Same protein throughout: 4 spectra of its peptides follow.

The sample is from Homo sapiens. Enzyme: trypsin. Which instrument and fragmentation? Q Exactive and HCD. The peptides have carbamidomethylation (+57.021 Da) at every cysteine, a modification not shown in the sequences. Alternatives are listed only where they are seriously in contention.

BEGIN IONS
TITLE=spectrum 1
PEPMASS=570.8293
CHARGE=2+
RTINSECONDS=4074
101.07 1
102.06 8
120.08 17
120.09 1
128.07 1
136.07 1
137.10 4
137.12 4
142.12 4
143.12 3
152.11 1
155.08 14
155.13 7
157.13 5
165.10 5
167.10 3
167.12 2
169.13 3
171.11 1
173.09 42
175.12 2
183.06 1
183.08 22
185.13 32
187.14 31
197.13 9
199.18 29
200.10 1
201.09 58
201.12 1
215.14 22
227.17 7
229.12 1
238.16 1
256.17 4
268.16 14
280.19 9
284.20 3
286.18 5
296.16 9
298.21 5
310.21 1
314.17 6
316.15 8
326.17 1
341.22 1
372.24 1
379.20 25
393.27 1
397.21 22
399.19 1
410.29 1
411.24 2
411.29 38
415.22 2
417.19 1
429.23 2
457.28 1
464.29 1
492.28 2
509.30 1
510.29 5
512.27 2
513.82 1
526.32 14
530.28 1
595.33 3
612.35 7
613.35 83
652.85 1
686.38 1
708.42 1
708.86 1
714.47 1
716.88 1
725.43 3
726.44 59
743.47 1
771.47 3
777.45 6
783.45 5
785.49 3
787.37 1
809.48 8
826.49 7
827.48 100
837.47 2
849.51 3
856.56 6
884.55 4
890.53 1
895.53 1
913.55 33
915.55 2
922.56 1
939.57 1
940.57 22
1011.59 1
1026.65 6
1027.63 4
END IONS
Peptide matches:
1) EAITLSDLLR[+10.0083], 99%
Interpreted peaks: y7 (827.48); y5 (613.35); y6 (726.44); b2 (201.09); a2 (173.09); y3 (411.29); y1 (185.13); int(IT-CO) (187.14); int(LL-CO) (199.18); y8 (940.57); int(IT) (215.14); b2-H2O (183.08); b4-H2O (397.21); y4 (526.32); b3-H2O (296.16); int(IT-H2O) (197.13); a1 (102.06); int(LSD) (316.15); y7-H2O (809.48); int(LL) (227.17); b3 (314.17); y2 (298.21); b5-H2O (510.29); a3 (286.18); b4 (415.22); int(LSDL) (429.23); y1-H2O (167.12); int(DL) (229.12); int(TLSD) (417.19); y9 (1011.59); int(LS) (201.12); y8-H2O (922.56)

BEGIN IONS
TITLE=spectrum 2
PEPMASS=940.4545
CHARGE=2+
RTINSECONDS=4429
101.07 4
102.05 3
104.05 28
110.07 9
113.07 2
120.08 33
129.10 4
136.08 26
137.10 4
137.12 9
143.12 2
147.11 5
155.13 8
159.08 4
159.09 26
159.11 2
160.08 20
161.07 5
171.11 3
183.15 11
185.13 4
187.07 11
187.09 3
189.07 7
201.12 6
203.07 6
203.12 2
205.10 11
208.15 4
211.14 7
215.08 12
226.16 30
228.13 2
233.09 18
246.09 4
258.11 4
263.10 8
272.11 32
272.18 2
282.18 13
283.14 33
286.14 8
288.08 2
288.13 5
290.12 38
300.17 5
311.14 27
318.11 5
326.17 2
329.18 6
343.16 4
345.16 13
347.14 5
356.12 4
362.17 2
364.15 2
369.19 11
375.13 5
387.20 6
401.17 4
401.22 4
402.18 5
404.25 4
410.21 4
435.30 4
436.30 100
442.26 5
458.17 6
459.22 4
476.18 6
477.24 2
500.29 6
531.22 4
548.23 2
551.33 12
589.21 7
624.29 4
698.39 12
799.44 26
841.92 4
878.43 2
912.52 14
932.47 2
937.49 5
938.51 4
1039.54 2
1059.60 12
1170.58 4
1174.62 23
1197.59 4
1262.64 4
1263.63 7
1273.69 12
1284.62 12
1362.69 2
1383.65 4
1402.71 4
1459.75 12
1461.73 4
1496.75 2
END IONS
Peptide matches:
1) MTGMGEVDFLTFDPIAK[+8.0142], 99%
Interpreted peaks: y4 (436.30); b3 (290.12); F immonium (120.08); b3-H2O (272.11); y2 (226.16); M immonium (104.05); y7 (799.44); y10 (1174.62); b2 (233.09); y8 (912.52); int(PIA) (282.18); y13 (1459.75); y6 (698.39); y5 (551.33); y11 (1273.69); b2-H2O (215.08); y9 (1059.60); int(PI-CO) (183.15); int(GE) (187.07); a2 (205.10); y1-H2O (137.12); int(GEV) (286.14); int(DF) (263.10); y1 (155.13); b6-H2O (589.21); int(PI) (211.14); int(GM) (189.07); int(MGE) (318.11); int(GMGE) (375.13); int(GM-CO) (161.07); int(TGMG) (347.14); int(GMG) (246.09); int(GEVD) (401.17); int(IA) (185.13); int(TG) (159.08); y2-H2O (208.15); E immonium (102.05); int(TFD) (364.15); int(VDF) (362.17); int(DFLT) (477.24); int(DPI) (326.17)

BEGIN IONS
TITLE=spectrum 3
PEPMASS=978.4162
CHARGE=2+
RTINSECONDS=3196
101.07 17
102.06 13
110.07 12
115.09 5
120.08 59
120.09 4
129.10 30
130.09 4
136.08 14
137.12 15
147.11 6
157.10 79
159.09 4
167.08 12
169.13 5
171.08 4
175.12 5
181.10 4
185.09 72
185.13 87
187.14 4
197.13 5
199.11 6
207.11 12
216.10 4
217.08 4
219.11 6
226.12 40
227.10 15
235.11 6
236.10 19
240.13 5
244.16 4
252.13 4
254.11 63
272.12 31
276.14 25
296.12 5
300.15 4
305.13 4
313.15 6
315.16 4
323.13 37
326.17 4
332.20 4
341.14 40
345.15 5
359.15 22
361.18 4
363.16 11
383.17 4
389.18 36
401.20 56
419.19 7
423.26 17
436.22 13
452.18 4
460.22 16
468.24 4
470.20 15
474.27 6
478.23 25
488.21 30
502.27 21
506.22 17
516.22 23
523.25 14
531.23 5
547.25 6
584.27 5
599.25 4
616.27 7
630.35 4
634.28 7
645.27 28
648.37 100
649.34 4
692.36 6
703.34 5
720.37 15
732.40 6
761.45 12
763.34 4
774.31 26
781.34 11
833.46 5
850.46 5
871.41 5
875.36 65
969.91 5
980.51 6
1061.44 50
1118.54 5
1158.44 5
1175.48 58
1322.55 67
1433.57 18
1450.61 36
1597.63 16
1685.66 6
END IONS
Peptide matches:
1) SPSSFQFNWTEEDTDR[+10.0083], 99%
Interpreted peaks: y1 (185.13); a2 (157.10); b2 (185.09); y10 (1322.55); y7 (875.36); b3-H2O (254.11); F immonium (120.08); y9 (1175.48); y3 (401.20); y8 (1061.44); b4-H2O (341.14); y11 (1450.61); b3 (272.12); b5-H2O (488.21); y5 (645.27); y6 (774.31); int(FQ) (276.14); a5 (478.23); y4 (516.22); b4 (359.15); y11-NH3 (1433.57); Q immonium (101.07); b5 (506.22); E immonium (102.06); int(SF-CO) (207.11); b2-H2O (167.08); b7 (781.34); int(SFQ) (363.16); int(PSSF) (419.19); b6 (634.28); b6-H2O (616.27); int(PSSFQ) (547.25); int(SF) (235.11); y9-NH3 (1158.44); precursor-NH3 2+ (969.91); y8 2+ (531.23); int(SFQ-H2O) (345.15); b7-H2O (763.34); W immonium (159.09); y2 (300.15); int(DT) (217.08)

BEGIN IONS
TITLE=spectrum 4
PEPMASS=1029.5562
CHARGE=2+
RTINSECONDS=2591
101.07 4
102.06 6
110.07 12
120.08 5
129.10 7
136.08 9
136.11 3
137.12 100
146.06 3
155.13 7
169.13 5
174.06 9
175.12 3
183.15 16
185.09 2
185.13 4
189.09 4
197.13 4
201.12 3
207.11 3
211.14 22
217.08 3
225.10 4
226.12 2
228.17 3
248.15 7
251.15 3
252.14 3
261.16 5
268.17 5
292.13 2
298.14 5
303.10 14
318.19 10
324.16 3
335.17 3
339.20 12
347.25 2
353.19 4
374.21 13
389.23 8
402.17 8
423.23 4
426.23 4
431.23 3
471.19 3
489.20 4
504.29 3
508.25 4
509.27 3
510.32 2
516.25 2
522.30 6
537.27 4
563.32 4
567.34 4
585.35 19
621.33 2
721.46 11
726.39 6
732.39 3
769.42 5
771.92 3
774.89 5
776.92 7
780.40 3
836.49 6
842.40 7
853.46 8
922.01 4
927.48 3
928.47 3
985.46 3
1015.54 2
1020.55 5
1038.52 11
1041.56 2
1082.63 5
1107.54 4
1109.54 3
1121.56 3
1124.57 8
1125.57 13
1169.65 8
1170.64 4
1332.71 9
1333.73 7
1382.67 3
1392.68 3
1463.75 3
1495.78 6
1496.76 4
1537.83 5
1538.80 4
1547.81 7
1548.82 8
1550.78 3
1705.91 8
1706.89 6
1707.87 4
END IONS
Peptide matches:
1) SEK[+8.0142]PLYYSFVDK[+8.0142]PVAYK[+8.0142], 99%
Interpreted peaks: y1-H2O (137.12); y5 (585.35); int(PLY) (374.21); y6 (721.46); y2 (318.19); y11 (1332.71); Y immonium (136.08); y14 (1705.91); y3 (389.23); y10 (1169.65); y14 2+ (853.46); y1 (155.13); y12 (1495.78); E immonium (102.06); b6 (726.39); y7 (836.49); int(PVA) (268.17); F immonium (120.08); precursor-H2O 2+ (1020.55); int(PLYY) (537.27); b5 (563.32); a2 (189.09); b3 (353.19); int(PVAY) (431.23); b3-H2O (335.17); b2 (217.08); int(K[+8.0142]PL) (347.25); int(K[+8.0142]PLY) (510.32)

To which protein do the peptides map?
TATA box-binding protein-associated factor RNA polymerase I subunit B (TAF1B, Q53T94).

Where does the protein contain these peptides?
EAITLSDLLR (227-236), MTGMGEVDFLTFDPIAK (331-347), SEKPLYYSFVDKPVAYK (429-445), SPSSFQFNWTEEDTDR (471-486).

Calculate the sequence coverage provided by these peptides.
The covered part amounts to 60 of 588 residues (10%).